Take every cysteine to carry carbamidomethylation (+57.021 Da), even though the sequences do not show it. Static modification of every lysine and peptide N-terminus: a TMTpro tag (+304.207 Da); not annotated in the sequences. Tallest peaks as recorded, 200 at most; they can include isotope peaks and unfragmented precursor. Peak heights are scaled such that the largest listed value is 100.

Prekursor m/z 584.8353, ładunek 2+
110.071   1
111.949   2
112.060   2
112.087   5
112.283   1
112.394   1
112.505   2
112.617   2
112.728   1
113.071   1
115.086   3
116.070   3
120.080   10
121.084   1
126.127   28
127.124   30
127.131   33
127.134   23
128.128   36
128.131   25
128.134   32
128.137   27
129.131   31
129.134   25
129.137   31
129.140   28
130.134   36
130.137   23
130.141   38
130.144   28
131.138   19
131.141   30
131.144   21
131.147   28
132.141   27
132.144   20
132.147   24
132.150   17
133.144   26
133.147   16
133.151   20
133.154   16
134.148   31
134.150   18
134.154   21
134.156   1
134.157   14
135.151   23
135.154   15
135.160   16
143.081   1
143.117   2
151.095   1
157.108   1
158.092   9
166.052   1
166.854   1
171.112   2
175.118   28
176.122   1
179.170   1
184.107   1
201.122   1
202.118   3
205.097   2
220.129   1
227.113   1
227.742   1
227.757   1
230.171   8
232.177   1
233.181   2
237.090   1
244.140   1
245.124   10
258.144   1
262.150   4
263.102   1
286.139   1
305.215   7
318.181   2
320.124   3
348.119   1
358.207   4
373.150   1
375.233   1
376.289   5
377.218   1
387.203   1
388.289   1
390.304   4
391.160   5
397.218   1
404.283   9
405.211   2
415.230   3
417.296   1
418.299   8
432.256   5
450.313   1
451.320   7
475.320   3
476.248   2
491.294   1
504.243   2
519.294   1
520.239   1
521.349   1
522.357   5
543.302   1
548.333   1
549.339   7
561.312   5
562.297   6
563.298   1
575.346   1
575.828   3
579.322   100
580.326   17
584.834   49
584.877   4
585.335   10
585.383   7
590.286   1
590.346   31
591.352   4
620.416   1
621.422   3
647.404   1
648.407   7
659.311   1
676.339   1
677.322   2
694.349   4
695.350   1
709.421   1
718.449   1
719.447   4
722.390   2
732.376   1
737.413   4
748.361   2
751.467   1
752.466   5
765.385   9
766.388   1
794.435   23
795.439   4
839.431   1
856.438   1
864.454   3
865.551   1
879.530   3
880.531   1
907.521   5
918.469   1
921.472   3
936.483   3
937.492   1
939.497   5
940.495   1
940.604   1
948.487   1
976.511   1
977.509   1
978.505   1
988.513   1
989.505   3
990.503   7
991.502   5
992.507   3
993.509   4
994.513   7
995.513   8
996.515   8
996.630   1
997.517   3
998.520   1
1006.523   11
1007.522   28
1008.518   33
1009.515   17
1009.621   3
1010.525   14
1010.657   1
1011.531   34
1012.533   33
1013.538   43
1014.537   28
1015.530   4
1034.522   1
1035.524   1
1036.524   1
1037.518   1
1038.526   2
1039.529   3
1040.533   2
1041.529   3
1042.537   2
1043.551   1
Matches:
1) VADFGLSR [confident]
Molecular formula: C46[13C]7H86N12[15N]2O15
Monoisotopic mass: 1167.6573 Da
Mass error: -1.0 ppm
Explained intensity: 73%
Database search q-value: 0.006
Measured neutral mass: 1167.656 Da
Order taken from the database: none
Interpreted peaks: 112.087 is immonium R-NH3, 120.080 is immonium F, 121.084 is immonium F iso1, 126.127 is tag reporter, 127.124 is tag reporter, 127.131 is tag reporter, 127.134 is tag reporter, 128.128 is tag reporter, 128.131 is tag reporter, 128.134 is tag reporter, 128.137 is tag reporter, 129.131 is tag reporter, 129.134 is tag reporter, 129.137 is tag reporter, 129.140 is tag reporter, 130.134 is tag reporter, 130.137 is tag reporter, 130.141 is tag reporter, 130.144 is tag reporter, 131.138 is tag reporter, 131.141 is tag reporter, 131.144 is tag reporter, 131.147 is tag reporter, 132.141 is tag reporter, 132.144 is tag reporter, 132.147 is tag reporter, 132.150 is tag reporter, 133.144 is tag reporter, 133.147 is tag reporter, 133.151 is tag reporter, 133.154 is tag reporter, 134.148 is tag reporter, 134.150 is tag reporter, 134.154 is tag reporter, 134.156 is tag reporter, 134.157 is tag reporter, 135.151 is tag reporter, 135.154 is tag reporter, 135.160 is tag reporter, 143.117 is internal-GL-CO, 157.108 is y1-H2O, 158.092 is y1-NH3, 171.112 is internal-GL, 175.118 is y1, 176.122 is y1 iso1, 201.122 is internal-LS, 205.097 is internal-FG, 244.140 is y2-H2O, 245.124 is y2-NH3, 258.144 is internal-GLS, 262.150 is y2, 263.102 is internal-DF, 305.215 is cleaved tag, 318.181 is internal-FGL, 320.124 is internal-DFG, 358.207 is y3-NH3, 375.233 is y3, 376.289 is a1, 391.160 is internal-ADFG, 404.283 is b1, 405.211 is internal-FGLS, 415.230 is y4-NH3, 432.256 is y4, 475.320 is b2, 561.312 is y5-H2O, 562.297 is y5-NH3, 563.298 is y5-NH3 iso1, 575.828 is precursor-H2O^2+, 579.322 is y5, 580.326 is y5 iso1, 584.834 is precursor^2+, 585.335 is precursor^2+ iso1, 590.346 is b3, 591.352 is b3 iso1, 676.339 is y6-H2O, 677.322 is y6-NH3, 694.349 is y6, 695.350 is y6 iso1, 709.421 is a4, 737.413 is b4, 748.361 is y7-NH3, 765.385 is y7, 766.388 is y7 iso1, 794.435 is b5, 795.439 is b5 iso1, 907.521 is b6

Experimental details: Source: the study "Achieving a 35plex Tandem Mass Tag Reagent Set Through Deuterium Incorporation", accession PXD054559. Sample origin: Homo sapiens. Sample conditions: material: cells. The enzyme used for digestion was trypsin. Fragmentation technique: HCD.